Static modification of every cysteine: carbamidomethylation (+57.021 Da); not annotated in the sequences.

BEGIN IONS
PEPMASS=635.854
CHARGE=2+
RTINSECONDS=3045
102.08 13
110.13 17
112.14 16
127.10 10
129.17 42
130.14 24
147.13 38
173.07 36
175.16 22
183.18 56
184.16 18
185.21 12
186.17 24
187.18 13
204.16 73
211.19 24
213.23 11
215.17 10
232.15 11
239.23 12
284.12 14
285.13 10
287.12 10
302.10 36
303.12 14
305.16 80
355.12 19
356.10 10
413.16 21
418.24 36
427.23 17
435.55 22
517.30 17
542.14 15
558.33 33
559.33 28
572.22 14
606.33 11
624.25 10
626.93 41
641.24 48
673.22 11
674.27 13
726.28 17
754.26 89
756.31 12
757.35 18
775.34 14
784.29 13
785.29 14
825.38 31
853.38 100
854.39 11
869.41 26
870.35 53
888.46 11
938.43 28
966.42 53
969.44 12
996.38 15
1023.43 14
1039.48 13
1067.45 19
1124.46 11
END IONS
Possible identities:
- [Delta:H(2)C(2)]-RDDEVIVLTGK 0.60
Explained peaks: y1-H2O at 129.17, y1 at 147.13, b1 at 183.18, y2-H2O at 186.17, y2 at 204.16, y3-H2O at 287.12, y3 at 305.16, b3 at 413.16, y4 at 418.24, b7++ at 427.23, y5 at 517.30, b4 at 542.14, b5-NH3 at 624.25, prec-H2O++ at 626.93, b5 at 641.24, b6 at 754.26, b7 at 853.38, b7 isotope at 854.39, b8 at 966.42, b9 at 1067.45, b10 at 1124.46

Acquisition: Sample source (organism): Salmonella phage SPN3US. Recorded for this sample: material: cells; medium: M9CA medium with glucose. Proteins were digested with trypsin. What were the spectra measured on? Orbitrap Fusion Lumos. Expect fragment mass errors of up to 0.5 m/z.